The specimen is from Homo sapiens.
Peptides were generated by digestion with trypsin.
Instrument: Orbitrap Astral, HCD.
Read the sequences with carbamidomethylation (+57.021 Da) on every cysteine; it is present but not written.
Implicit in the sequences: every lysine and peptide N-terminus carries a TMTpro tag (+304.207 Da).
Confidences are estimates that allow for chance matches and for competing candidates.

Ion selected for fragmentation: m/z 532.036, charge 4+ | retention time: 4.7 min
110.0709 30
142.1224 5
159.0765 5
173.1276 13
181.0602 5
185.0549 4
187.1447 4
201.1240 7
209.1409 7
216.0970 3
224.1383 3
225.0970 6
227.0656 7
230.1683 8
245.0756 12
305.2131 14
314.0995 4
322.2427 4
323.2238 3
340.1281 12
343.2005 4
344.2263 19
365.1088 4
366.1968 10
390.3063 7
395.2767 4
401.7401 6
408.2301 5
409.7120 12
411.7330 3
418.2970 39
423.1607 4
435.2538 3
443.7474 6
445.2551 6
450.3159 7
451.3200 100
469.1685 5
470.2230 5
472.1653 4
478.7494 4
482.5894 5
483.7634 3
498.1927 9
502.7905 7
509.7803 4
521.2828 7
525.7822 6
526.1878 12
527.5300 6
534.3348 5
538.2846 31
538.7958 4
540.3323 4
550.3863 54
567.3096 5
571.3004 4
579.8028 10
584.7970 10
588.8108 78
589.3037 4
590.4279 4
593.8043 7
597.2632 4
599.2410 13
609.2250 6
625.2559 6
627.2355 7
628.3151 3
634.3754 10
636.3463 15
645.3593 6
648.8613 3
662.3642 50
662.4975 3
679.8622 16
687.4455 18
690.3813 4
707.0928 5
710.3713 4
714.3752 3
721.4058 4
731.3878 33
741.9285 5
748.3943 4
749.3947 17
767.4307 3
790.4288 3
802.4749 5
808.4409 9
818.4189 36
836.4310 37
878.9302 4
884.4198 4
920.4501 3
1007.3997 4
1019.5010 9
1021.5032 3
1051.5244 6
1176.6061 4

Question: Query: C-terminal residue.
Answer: Residue: lysine (K).

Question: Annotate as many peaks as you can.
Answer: 451.3200: y1; 550.3863: y2; 687.4455: y3; 344.2263: y3 2+; 802.4749: y4; 401.7401: y4 2+; 445.2551: y5 2+; 509.7803: y6 2+; 538.2846: y7 2+; 1176.6061: y8; 588.8108: y8 2+; 645.3593: y9 2+; 418.2970: b1; 662.3642: b3; 749.3947: b4; 836.4310: b5; 579.8028: y8-H2O 2+; 636.3463: y9-H2O 2+; 679.8622: y10-H2O 2+; 731.3878: b4-H2O; 818.4189: b5-H2O; 390.3063: a1; 634.3754: a3; 721.4058: a4; 527.5300: p-H2O 4+; 159.0765: TG internal; 173.1276: SL-CO internal; 201.1240: SL internal; 227.0656: DE-H2O internal; 245.0756: DE internal; 469.1685: ESDH internal; 110.0709: imm. H; 305.2131: tag ion

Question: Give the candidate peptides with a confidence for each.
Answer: IDESSLTGESDHVK
Estimated probability: 0.99
Not ruled out: nothing close

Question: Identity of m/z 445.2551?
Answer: m/z 445.2551, ion y5 2+, the last 5 residues (SDHVK), charge 2+.

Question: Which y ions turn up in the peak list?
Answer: y1, y2, y3, y4, y5, y6, y7, y8 and y9.

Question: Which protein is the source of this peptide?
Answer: Plasma membrane calcium-transporting ATPase 4 (ATP2B4, P23634), residues 234 to 247 (not unique: other genes encoding it, 1).

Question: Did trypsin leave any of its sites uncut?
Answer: None.